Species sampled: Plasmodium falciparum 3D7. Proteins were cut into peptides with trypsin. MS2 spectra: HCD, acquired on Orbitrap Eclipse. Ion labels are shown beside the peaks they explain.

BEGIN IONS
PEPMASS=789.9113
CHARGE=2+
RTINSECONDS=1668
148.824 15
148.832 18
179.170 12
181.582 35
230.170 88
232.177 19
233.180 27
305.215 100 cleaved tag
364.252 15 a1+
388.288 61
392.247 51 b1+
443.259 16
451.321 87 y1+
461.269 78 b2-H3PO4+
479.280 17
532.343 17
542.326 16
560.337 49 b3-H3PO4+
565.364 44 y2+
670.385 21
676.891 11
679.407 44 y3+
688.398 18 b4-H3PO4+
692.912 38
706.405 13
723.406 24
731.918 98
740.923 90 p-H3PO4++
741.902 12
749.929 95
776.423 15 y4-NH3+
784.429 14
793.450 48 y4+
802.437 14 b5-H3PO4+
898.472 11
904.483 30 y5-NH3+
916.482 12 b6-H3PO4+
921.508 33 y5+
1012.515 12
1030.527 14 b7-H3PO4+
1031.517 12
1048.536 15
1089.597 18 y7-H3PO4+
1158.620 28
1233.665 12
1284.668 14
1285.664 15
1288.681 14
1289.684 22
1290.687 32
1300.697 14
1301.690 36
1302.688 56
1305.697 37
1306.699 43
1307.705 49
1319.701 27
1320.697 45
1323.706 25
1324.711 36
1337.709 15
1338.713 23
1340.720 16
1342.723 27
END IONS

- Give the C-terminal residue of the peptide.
  It is lysine (K).

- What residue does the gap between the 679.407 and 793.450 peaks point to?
  The separation is 114.043, consistent with asparagine (N) at residue mass 114.043.

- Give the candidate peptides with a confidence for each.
  [TMTpro]-SS[Phospho]VQNNNK[TMTpro]
Confidence in the match: 99%